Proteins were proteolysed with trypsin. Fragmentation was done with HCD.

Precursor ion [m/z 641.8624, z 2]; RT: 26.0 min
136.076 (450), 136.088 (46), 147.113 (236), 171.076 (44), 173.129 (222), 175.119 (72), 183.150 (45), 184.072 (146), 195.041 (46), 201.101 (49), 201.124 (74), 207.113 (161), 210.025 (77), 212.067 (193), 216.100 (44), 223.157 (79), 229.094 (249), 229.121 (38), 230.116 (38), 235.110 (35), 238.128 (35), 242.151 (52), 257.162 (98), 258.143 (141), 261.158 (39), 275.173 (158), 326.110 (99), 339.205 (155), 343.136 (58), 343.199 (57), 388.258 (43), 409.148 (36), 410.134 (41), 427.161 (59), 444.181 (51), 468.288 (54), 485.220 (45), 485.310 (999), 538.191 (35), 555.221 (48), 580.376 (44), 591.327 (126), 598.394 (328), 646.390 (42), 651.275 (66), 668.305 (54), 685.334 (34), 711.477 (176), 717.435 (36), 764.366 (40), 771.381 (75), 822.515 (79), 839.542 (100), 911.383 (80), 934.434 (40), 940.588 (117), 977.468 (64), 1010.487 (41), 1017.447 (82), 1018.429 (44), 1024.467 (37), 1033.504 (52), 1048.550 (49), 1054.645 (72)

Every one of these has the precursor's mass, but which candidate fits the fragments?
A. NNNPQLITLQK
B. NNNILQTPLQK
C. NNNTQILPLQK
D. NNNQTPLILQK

Answer: C

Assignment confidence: very high, 99%
Fragment assignments:
m/z 147.11: y1
m/z 201.10: a2
m/z 212.07: b2-NH3
m/z 216.10: internal-NT
m/z 229.09: b2
m/z 230.12: internal-TQ
m/z 242.15: internal-QI
m/z 257.16: y2-H2O
m/z 258.14: y2-NH3
m/z 275.17: y2
m/z 326.11: b3-NH3
m/z 339.21: internal-PLQ
m/z 343.14: b3
m/z 343.20: internal-TQI
m/z 388.26: y3
m/z 427.16: b4-NH3
m/z 444.18: b4
m/z 468.29: y4-NH3
m/z 485.31: y4
m/z 555.22: b5-NH3
m/z 598.39: y5
m/z 668.31: b6-NH3
m/z 685.33: b6
m/z 711.48: y6
m/z 822.52: y7-NH3
m/z 839.54: y7
m/z 940.59: y8
m/z 1054.65: y9